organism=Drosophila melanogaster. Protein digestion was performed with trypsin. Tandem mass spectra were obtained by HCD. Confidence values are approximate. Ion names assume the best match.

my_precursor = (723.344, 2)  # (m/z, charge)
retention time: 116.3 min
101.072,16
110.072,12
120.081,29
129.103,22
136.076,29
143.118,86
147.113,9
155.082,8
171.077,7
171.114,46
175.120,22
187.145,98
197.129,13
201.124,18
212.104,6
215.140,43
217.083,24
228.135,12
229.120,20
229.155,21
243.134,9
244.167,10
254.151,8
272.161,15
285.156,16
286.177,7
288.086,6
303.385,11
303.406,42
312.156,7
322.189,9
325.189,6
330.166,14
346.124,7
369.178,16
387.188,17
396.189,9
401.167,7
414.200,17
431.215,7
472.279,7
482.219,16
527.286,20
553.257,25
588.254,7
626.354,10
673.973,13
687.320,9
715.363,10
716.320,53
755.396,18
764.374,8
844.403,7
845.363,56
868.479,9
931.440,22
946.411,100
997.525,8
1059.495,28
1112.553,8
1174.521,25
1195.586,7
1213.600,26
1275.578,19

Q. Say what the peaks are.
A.
imm. F	120.081
imm. Y	136.076
a2	143.118
b2	171.114
y1	175.120
int(IT-CO)	187.145
int(IT-H2O)	197.129
int(DL-CO)	201.124
int(IT)	215.140
int(TD)	217.083
int(DL)	229.120
a3	244.167
b3-H2O	254.151
b3	272.161
int(ITD-H2O)	312.156
y2	322.189
int(ITD)	330.166
b4-H2O	369.178
b4	387.188
int(TDLT)	431.215
y3	482.219
y4	553.257
y5	716.320
y6	845.363
y7	946.411
y8	1059.495
y9	1174.521
y10	1275.578

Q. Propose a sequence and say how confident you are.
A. GITDLTEYAC(cam)FR
Confidence: near certain, 99%
Next best: none found

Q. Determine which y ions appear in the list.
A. y1, y2, y3, y4, y5, y6, y7, y8, y9 and y10.

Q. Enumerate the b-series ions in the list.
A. b2, b3 and b4.

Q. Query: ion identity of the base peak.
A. Assignment for m/z 946.411: y7, i.e. the last 7 residues (TEYACFR), charge 1+.